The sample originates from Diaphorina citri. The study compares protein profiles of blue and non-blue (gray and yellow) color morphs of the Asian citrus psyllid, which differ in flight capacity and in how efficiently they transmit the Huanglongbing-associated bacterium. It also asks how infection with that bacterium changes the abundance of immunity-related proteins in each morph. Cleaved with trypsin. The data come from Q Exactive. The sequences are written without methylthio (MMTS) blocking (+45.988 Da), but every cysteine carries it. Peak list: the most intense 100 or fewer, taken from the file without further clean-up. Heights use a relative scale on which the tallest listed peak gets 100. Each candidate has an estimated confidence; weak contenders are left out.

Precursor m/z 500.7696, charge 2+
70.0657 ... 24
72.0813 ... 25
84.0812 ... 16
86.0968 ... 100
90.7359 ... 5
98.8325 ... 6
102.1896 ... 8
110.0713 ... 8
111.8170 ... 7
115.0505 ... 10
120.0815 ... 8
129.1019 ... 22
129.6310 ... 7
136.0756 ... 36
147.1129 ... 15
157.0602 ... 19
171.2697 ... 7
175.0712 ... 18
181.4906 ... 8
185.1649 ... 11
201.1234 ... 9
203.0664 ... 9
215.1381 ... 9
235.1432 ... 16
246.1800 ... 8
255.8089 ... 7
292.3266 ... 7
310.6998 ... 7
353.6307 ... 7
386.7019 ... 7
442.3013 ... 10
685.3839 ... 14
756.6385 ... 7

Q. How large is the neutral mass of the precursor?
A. 999.525 Da, obtained as 2 × (m/z − 1.00728).

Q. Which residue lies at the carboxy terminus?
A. K = lysine.

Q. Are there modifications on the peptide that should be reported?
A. No modification to report.

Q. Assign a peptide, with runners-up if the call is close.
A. SDIENPVVK, 0.99

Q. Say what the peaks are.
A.
147.1129  y1
246.1800  y2
442.3013  y4
685.3839  y6
203.0664  b2
129.1019  y1-18
175.0712  a2
70.0657  Imm-P
72.0813  Imm-V
84.0812  Imm-K-17
86.0968  Imm-L/I

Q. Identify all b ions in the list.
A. b2.

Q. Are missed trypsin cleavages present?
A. Zero.

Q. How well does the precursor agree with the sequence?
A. Error +1.0 ppm vs. calculated m/z 500.7691.